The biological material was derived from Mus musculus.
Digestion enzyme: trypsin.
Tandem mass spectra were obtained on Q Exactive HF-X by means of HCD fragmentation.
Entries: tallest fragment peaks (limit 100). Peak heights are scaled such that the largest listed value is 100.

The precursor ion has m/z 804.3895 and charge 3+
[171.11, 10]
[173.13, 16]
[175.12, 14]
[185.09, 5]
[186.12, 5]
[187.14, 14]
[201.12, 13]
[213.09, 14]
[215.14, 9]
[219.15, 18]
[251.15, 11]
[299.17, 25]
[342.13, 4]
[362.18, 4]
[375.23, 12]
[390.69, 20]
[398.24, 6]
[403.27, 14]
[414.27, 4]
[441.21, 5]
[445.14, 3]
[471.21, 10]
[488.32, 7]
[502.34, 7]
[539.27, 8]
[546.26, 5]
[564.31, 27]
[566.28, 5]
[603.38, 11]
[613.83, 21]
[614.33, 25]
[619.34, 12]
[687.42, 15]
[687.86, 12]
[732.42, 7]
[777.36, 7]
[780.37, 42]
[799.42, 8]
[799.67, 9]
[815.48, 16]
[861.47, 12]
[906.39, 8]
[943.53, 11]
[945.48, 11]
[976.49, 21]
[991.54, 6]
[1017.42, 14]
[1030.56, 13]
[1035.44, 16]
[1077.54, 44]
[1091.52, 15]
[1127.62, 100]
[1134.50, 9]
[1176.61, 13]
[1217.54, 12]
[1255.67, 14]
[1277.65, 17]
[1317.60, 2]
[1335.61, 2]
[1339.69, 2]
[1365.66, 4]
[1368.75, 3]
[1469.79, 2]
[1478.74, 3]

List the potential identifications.
WFHFNDSTVTVTDEETVGKAK - almost certain, 99%

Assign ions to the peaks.
y10 1077.54, y9 976.49, y12 1277.65, b8 1035.44, y4 403.27, b8-18 1017.42, y2-17 201.12, y11 1176.61, y8 861.47, b10-18 1217.54, y6 603.38, b3 471.21, b9 1134.50, y10^2 539.27, y5 502.34, y7 732.42, b11-17 1317.60
Probable second peptide in the scan: GLQVGQTSTATIQPSQQAQIVTR, charge 3, m/z 804.77; its peaks: b2 171.11, y1 175.12, b3 299.17, y3 375.23, b4 398.24, y4 488.32, y7 815.48, y8 943.53, y9 1030.56, y10 1127.62, y11 1255.67